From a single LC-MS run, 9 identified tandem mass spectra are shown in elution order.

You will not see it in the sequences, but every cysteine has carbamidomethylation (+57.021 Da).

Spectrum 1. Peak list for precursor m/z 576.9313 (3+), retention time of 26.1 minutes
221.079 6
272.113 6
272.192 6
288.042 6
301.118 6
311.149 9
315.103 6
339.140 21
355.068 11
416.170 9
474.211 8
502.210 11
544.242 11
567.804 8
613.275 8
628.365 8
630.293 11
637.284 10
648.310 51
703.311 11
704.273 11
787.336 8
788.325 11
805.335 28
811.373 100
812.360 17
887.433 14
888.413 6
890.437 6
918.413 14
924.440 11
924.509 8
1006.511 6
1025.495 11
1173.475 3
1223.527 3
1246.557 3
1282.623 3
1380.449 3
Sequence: KCPGTCTIYGSGHYK
Reliability: high, 90%
Alternative assignments: none in contention
Mods: only the fixed ones
Explained intensity: 56%
Precursor neutral mass: 1727.772 Da
Identified fragments: 648.310 = y6; 811.373 = y7; 924.440 = y8; 1025.495 = y9; 704.273 = b6; 805.335 = b7; 918.413 = b8; 613.275 = b11 2+; 630.293 = y6-H2O; 787.336 = b7-H2O; 339.140 = int. GSGH

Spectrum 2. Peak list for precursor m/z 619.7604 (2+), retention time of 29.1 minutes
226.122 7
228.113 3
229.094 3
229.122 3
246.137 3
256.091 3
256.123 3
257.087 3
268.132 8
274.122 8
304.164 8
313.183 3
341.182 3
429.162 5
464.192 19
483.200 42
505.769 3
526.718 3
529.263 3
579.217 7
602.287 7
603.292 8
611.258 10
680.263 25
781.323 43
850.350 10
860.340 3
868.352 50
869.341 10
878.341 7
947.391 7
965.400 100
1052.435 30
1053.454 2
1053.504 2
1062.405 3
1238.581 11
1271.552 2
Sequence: WSPSTTDCER
Reliability: very high, 99%
Alternative assignments: none in contention
Mods: only the fixed ones
Explained intensity: 75%
Precursor neutral mass: 1237.506 Da
Identified fragments: 304.164 = y2; 464.192 = y3; 579.217 = y4; 680.263 = y5; 781.323 = y6; 868.352 = y7; 965.400 = y8; 483.200 = y8 2+; 1052.435 = y9; 526.718 = y9 2+; 274.122 = b2; 850.350 = y7-H2O; 947.391 = y8-H2O

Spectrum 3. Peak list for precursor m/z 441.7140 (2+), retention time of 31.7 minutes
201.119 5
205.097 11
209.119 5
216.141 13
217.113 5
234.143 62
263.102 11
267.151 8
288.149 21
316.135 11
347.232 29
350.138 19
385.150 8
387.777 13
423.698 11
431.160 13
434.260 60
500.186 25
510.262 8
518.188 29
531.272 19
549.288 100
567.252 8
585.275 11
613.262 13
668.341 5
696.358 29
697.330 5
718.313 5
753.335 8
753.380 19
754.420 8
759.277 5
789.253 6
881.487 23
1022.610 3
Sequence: EGFDSISK
Reliability: very high, 99%
Alternative assignments: none in contention
Mods: none
Explained intensity: 66%
Precursor neutral mass: 881.413 Da
Identified fragments: 234.143 = y2; 347.232 = y3; 434.260 = y4; 549.288 = y5; 696.358 = y6; 753.380 = y7; 209.119 = y4-NH3 2+; 531.272 = y5-H2O; 316.135 = b3-H2O; 431.160 = b4-H2O; 518.188 = b5-H2O; 718.313 = b7-H2O; 205.097 = int. GF; 263.102 = int. FD; 350.138 = int. FDS

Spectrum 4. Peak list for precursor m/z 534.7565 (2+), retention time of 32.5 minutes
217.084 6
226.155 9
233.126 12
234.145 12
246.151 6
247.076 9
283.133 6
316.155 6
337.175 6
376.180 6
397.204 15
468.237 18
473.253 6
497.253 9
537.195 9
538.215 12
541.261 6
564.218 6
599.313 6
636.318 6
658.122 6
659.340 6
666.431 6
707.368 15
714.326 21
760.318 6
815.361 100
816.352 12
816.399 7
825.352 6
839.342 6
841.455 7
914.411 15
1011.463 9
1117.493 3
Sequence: GPVTDMAYSK
Reliability: very high, 99%
Alternative assignments: none in contention
Mods: none
Explained intensity: 50%
Precursor neutral mass: 1067.498 Da
Identified fragments: 234.145 = y2; 397.204 = y3; 468.237 = y4; 714.326 = y6; 815.361 = y7; 914.411 = y8; 1011.463 = y9; 226.155 = a3

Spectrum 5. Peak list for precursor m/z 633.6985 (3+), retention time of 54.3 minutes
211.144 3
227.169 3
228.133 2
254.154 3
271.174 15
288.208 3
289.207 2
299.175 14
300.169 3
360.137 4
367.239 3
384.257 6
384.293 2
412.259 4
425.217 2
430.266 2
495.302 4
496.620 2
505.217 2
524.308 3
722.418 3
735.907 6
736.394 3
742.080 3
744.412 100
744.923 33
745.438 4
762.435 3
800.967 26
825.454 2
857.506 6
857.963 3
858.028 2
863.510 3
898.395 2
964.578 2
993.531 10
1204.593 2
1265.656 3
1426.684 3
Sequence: GGAILPIQRPAVTTVYSR
Reliability: high, 90%
Alternative assignments: none in contention
Mods: none
Explained intensity: 58%
Precursor neutral mass: 1898.074 Da
Identified fragments: 425.217 = y3; 825.454 = y7; 993.531 = y9; 744.412 = y13 2+; 800.967 = y14 2+; 857.506 = y15 2+; 299.175 = b4; 412.259 = b5; 735.907 = y13-NH3 2+; 211.144 = int. LP

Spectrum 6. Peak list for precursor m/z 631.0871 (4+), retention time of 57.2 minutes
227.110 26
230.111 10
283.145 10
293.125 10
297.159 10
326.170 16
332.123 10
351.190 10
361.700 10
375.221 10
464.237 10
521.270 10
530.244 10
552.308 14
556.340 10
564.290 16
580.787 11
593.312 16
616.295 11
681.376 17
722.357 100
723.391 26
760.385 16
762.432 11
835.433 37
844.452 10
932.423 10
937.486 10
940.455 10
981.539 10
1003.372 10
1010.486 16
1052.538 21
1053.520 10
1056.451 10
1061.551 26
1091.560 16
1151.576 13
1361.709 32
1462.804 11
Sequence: GHRIEEIPEVPLVVDDKVEGYK
Reliability: high, 90%
Alternative assignments: none in contention
Mods: none
Explained intensity: 49%
Precursor neutral mass: 2520.319 Da
Identified fragments: 723.391 = y6; 1052.538 = y9; 1151.576 = y10; 1361.709 = y12; 681.376 = y12 2+; 351.190 = b3; 593.312 = b5; 297.159 = b5 2+; 722.357 = b6; 835.433 = b7; 1061.551 = b9; 326.170 = int. PEV

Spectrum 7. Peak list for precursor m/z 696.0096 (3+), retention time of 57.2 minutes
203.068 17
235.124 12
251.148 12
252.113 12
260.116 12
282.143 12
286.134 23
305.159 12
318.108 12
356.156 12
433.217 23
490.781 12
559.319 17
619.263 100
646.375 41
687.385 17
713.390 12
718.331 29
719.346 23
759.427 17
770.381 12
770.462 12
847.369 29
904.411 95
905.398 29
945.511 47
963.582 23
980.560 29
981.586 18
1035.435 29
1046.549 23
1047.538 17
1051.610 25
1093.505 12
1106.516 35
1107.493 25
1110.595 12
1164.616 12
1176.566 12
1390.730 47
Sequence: YVIHTVGPIAMGEVGEEER
Reliability: high, 90%
Alternative assignments: none in contention
Mods: none
Explained intensity: 40%
Protein: Mono-ADP ribosylhydrolase 1 (macrod1, A0A8C7NR67)
Precursor neutral mass: 2085.007 Da
Identified fragments: 619.263 = y5; 718.331 = y6; 847.369 = y7; 904.411 = y8; 1035.435 = y9; 713.390 = b6; 980.560 = b9; 490.781 = b9 2+; 1051.610 = b10; 1164.616 = b11-H2O; 318.108 = int. MGE

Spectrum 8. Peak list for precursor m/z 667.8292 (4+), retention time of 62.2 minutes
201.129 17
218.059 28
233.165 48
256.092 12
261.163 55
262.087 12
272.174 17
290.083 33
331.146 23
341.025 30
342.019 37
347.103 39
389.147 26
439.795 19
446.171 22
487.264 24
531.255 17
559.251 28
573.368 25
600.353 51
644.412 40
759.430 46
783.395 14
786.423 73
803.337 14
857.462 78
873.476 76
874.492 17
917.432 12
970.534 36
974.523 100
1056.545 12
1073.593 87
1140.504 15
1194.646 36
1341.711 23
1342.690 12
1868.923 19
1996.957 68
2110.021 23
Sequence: IGCEVIGASTDSHFSHLAWINTPR
Reliability: very high, 99%
Alternative assignments: none in contention
Mods: only the fixed ones
Explained intensity: 44%
Precursor neutral mass: 2667.288 Da
Identified fragments: 272.174 = y2; 487.264 = y4; 600.353 = y5; 786.423 = y6; 857.462 = y7; 970.534 = y8; 1194.646 = y10; 1341.711 = y11; 783.395 = y13 2+; 1868.923 = y16; 1996.957 = y18; 2110.021 = y19; 331.146 = b3; 559.251 = b5; 347.103 = int. GCE; 389.147 = int. CEV; 446.171 = int. GCEV

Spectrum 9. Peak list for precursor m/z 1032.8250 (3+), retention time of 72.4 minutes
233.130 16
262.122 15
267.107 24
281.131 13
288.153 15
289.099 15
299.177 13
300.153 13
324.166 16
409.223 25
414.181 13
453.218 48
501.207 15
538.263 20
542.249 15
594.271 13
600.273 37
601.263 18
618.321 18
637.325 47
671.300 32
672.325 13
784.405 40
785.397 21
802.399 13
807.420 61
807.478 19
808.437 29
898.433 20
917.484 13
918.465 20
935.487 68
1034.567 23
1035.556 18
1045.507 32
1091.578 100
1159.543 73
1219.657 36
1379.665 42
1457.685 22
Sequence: VSHEFALNFNPSNPYCQGVQGIVEAYR
Reliability: very high, 99%
Alternative assignments: none in contention
Mods: only the fixed ones
Explained intensity: 73%
Precursor neutral mass: 3095.453 Da
Identified fragments: 409.223 = y3; 538.263 = y4; 637.325 = y5; 807.420 = y7; 935.487 = y8; 1034.567 = y9; 1091.578 = y10; 1219.657 = y11; 1379.665 = y12; 324.166 = b3; 453.218 = b4; 600.273 = b5; 784.405 = b7; 898.433 = b8; 1045.507 = b9; 1159.543 = b10; 672.325 = b12 2+; 1457.685 = b13; 917.484 = y8-H2O; 918.465 = y8-NH3; 267.107 = int. HE; 300.153 = int. VEA; 501.207 = int. SHEF

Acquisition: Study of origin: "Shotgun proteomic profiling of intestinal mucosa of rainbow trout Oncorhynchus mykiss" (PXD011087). Origin (species): Oncorhynchus mykiss. Sample conditions: material: posterior intestinal mucosa; treatment: Yersinia ruckeri biotype 1 (CSF007-82) bath exposure; time: 3 days post exposure; extract: FASP tryptic digest. The protease here was trypsin. Instrument used: TripleTOF 5600.